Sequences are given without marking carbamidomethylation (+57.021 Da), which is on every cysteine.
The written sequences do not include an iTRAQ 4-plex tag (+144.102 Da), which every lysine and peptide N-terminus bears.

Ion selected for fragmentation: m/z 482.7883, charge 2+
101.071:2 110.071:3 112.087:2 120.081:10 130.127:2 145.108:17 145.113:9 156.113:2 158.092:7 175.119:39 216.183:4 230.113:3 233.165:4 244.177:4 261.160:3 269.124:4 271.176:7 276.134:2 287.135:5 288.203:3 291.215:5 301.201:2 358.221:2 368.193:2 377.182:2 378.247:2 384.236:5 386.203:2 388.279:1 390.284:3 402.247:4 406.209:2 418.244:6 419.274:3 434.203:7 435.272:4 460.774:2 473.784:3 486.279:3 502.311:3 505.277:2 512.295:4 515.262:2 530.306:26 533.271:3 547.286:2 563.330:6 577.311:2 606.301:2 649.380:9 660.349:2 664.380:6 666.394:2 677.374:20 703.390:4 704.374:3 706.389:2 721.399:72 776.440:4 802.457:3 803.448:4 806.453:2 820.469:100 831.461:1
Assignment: VGTQFIR
Probability: 0.99
Modified residues: only the fixed ones
Chemical formula: C41[13C]3H73N12[15N]O11
Calculated monoisotopic mass: 963.5624 Da
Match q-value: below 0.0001
Taxon: Mus musculus
Peak annotations: [(175.119, "y1"), (288.203, "y2"), (435.272, "y3"), (563.330, "y4"), (664.380, "y5"), (721.399, "y6"), (244.177, "b1"), (301.201, "b2"), (402.247, "b3"), (530.306, "b4"), (677.374, "b5"), (158.092, "y1-NH3"), (271.176, "y2-NH3"), (418.244, "y3-NH3"), (703.390, "y6-H2O"), (704.374, "y6-NH3"), (384.236, "b3-H2O"), (512.295, "b4-H2O"), (660.349, "b5-NH3"), (216.183, "a1"), (502.311, "a4"), (649.380, "a5"), (473.784, "precursor-H2O^2"), (230.113, "int. TQ"), (233.165, "int. FI-CO"), (261.160, "int. FI"), (269.124, "int. GTQ-H2O"), (276.134, "int. QF"), (287.135, "int. GTQ"), (377.182, "int. TQF"), (434.203, "int. GTQF"), (101.071, "Imm-Q"), (112.087, "Imm-R-NH3"), (120.081, "Imm-F"), (145.108, "whole tag")]

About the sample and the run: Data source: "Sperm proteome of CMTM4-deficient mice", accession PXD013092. Sample organism: Mus musculus. Recorded for this sample: material: sperm; itraq mix: Cmtm4 knockout and wild type. The peptides come from proteins digested with trypsin. Recorded on Q Exactive.